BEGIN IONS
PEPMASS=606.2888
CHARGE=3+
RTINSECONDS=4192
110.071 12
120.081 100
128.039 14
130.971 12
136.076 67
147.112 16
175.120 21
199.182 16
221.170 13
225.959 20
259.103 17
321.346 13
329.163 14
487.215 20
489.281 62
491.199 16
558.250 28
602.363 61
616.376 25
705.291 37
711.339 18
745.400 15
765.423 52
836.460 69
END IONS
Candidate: [+57.0215]-SNIDAM[+15.9949]FEAYISNLR, 0.75
Fragment annotation:
  175.12 y1
  489.28 y4
  602.36 y5
  765.42 y6
  836.46 y7
  259.10 b2
  487.22 b4
  558.25 b5
  705.29 b6
  120.08 immonium F
  136.08 immonium Y

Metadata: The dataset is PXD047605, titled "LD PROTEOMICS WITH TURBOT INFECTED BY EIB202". In terms of species, the sample is from Scophthalmus maximus. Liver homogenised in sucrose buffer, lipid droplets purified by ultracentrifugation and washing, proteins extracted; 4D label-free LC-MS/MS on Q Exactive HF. Conditions of this sample: material: liver lipid droplets; time: 48 hours post-injection; treatment: PBS injection (control). Enzyme: trypsin. For these measurements the instrument was Q Exactive HF and fragmentation was done by HCD.